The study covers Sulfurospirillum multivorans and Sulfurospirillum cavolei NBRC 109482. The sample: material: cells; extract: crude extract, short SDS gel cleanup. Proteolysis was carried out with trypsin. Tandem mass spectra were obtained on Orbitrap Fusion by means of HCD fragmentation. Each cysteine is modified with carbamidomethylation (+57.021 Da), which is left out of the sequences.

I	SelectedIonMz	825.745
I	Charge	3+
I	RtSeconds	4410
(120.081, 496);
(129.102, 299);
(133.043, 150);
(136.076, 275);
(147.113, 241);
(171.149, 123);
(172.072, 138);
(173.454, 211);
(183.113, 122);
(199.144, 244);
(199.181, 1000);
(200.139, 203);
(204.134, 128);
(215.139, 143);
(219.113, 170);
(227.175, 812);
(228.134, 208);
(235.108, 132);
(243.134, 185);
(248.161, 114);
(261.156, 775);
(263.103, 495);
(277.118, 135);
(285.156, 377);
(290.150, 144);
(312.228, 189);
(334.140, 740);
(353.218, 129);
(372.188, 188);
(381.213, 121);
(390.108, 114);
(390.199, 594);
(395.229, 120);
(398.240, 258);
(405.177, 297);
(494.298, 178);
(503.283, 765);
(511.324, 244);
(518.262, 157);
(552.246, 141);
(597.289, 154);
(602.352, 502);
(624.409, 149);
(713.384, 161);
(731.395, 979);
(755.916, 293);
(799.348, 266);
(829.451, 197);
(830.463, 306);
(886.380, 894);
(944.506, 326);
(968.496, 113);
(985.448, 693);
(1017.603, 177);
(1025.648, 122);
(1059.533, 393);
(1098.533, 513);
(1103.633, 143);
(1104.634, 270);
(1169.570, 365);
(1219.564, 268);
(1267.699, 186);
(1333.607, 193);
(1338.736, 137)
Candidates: {"LIINGLFEGNANCDNVEVLEGGK": "99%"}
Modifications: only the fixed ones; Theoretical neutral mass: 2474.2111 Da; Matched intensity: 60%; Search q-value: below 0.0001; Source protein: Bactofilin domain-containing protein (SMUL_2252, A0AA86AMF5); Residues: 69-91; Protein's organism: Sulfurospirillum multivorans
Fragment matches: 199.181 = a2; 731.395 = y7; 227.175 = b2; 261.156 = y3; 503.283 = y5; 334.140 = internal FEG; 390.199 = y4; 602.352 = y6; 120.081 = imm(F); 1059.533 = y10; 285.156 = internal ING; 944.506 = y9; 830.463 = y8; 129.102 = y1-H2O; 1219.564 = y11; 398.240 = internal IING; 511.324 = b5; 147.113 = y1; 228.134 = internal IN; 200.139 = internal IN-CO; 1333.607 = y12; 372.188 = y4-H2O; 243.134 = internal LE; 494.298 = b5-NH3; 713.384 = y7-H2O; 133.043 = imm(C(cam)); 624.409 = b6; 215.139 = internal LE-CO; 172.072 = internal NG; 277.118 = internal FE; 204.134 = y2; 390.108 = internal NCD